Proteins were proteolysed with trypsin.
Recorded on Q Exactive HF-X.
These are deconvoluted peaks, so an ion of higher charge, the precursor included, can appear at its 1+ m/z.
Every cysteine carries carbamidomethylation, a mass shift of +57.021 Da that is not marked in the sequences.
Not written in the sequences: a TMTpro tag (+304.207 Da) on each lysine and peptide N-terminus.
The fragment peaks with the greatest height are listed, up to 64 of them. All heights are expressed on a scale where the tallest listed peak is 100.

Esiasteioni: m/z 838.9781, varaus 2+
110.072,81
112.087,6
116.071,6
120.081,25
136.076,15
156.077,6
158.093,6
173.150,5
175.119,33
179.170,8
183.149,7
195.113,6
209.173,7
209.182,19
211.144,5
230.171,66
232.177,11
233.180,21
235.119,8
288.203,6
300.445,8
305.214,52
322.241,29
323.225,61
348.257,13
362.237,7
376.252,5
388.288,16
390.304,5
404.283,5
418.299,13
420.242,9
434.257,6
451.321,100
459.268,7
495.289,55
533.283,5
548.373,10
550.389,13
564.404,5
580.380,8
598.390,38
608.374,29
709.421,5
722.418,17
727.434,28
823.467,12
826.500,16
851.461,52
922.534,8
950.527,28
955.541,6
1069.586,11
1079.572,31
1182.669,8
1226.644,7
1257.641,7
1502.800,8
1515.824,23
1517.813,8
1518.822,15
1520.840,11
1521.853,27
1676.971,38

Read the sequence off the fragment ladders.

Taking the precursor at m/z 838.9781 with its charge of 2+, we get a neutral mass of 1675.942 Da.

From a start of water plus a proton (19.018), the y ions read from the C-terminal end:
y1 451.321: +432.303 = K(+304.21)
y2 598.390: +147.069 = F
y3 727.434: +129.044 = E
y4 826.500: +99.066 = V
y5 955.541: +129.041 = E
y6 1069.586: +114.045 = N
y7 1182.669: +113.083 = L/I
From the last y ion to the intact peptide (MH+): 494.28 = W(+3.99) with the terminal +304.21

b-ion series, N-terminus onward, starting at 1.007 (a proton):
b1 495.289: +494.282 = W(+3.99) with the terminal +304.21
b2 608.374: +113.085 = L/I
b3 722.418: +114.044 = N
b4 851.461: +129.043 = E
b5 950.527: +99.066 = V
b6 1079.572: +129.045 = E
b7 1226.644: +147.072 = F
The last b ion falls 432.29 short of MH+ minus water, which corresponds to K(+304.21)

Spectrum assigned to W(+3.99)LNEVEFK (calc. 1675.943 Da). The steps do not tell L from I, so the letters chosen there are not shown by the ladders.

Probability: 0.90
Marked peaks: {"451.321": "y1+", "495.289": "b1+", "851.461": "b4+", "305.214": "cleaved tag", "598.390": "y2+", "1079.572": "b6+", "608.374": "b2+", "727.434": "y3+", "950.527": "b5+", "120.081": "imm F", "722.418": "b3+", "826.500": "y4+", "823.467": "a4+", "1069.586": "y6+", "1182.669": "y7+", "580.380": "a2+", "922.534": "a5+", "1226.644": "b7+", "955.541": "y5+", "709.421": "y3-H2O+"}